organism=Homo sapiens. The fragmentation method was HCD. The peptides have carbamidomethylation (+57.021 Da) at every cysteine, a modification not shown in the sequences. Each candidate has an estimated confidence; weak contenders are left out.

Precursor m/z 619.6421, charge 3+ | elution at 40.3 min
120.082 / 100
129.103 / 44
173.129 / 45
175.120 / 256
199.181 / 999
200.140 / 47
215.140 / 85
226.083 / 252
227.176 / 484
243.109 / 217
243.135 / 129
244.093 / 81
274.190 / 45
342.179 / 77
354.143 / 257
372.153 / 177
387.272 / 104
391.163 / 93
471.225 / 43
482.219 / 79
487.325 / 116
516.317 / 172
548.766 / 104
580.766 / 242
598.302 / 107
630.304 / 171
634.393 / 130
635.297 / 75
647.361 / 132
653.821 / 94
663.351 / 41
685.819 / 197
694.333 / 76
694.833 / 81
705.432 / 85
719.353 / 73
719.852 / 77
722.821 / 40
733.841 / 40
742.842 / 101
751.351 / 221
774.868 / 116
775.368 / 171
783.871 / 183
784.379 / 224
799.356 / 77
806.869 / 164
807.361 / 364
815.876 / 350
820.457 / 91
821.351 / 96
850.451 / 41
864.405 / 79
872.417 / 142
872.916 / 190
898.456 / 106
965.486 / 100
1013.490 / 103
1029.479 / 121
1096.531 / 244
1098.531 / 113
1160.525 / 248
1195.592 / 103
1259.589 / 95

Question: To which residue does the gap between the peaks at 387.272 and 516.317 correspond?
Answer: The two peaks differ by 129.045; this matches glutamate (E), residue mass 129.043.

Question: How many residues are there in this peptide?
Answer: 15 residues long.

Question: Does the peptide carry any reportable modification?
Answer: Yes, it carries oxidation on M7.

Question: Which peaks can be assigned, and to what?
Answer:
175.12  y1+ +R
274.19  y2+ +V
387.27  y3+ +L
516.32  y4+ +E
647.36  y5+ +M
898.46  y7+ +NH
1013.49  y8+ +D
1160.53  y9+ +M(+15.99)
580.77  y9++
1259.59  y10+ +V
630.30  y10++
694.33  y11++ +Q
751.35  y12++ +N
815.88  y13++ +E
872.42  y14++ +L
227.18  b2+ +IL
1096.53  y9-CH4SO+
548.77  y9-CH4SO++
1195.59  y10-CH4SO+
598.30  y10-CH4SO++
685.82  y11-NH3++
719.35  y12-CH4SO++
742.84  y12-NH3++
783.87  y13-CH4SO++
806.87  y13-H2O++
807.36  y13-NH3++
199.18  a2+
215.14  int(LE-CO)
226.08  int(EN-H2O)
243.11  int(NQ)
243.14  int(LE)
244.09  int(EN)
342.18  int(NQV)
354.14  int(ENQ-H2O)
372.15  int(ENQ)
471.23  int(ENQV)
694.83  y11++ isotope
719.85  y12-CH4SO++ isotope
784.38  y13-CH4SO++ isotope
872.92  y14++ isotope

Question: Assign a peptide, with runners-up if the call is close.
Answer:
- ILENQVM(+15.99)DNHMELVR (fairly confident)
- ILENQVMDNHM(+15.99)ELVR (doubtful)

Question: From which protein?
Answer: Glutathione S-transferase Mu 5 (GSTM5, P46439), residues 99 to 113.

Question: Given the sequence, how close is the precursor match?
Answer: From the calculated m/z, 619.6380, an error of +6.7 ppm follows.

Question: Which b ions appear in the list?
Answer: b2.

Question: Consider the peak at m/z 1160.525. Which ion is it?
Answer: Identity of m/z 1160.525: y9+ - the last 9 residues (MDNHMELVR), charge 1+.